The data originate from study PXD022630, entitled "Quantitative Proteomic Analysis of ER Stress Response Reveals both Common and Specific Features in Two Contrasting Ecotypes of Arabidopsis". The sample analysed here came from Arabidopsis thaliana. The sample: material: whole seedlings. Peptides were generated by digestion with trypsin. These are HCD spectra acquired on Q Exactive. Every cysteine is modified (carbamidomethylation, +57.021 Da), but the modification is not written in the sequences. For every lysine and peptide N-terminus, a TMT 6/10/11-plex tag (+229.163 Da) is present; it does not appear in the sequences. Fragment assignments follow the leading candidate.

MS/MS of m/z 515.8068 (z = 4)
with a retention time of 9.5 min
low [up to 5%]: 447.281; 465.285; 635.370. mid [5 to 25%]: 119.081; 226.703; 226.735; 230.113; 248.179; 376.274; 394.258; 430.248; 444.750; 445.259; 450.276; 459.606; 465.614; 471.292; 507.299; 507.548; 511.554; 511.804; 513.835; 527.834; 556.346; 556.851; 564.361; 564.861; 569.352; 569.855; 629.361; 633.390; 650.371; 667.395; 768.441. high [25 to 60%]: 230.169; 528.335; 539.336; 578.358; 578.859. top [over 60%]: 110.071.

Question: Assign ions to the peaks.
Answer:
imm H: 110.071
internal-TQ: 230.113
intact tag: 230.169
y1: 376.274
b3(2+): 394.258
b2: 430.248
b5(2+): 471.292
prec-NH3(4+): 511.554
prec-NH3(4+) M+1: 511.804
b6(2+): 527.834
y2: 539.336
b7-H2O(2+): 569.352
b7-H2O(2+) M+1: 569.855
b7(2+): 578.358
b7(2+) M+1: 578.859
y3-NH3: 650.371
y3: 667.395
y4: 768.441

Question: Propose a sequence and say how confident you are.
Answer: AEKPGLTHTQYK
Chance of being right: 0.99

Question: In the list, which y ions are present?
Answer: y1, y2, y3 and y4.

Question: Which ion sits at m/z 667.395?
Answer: At m/z 667.395: y3, corresponding to the last 3 residues (QYK), charge 1+.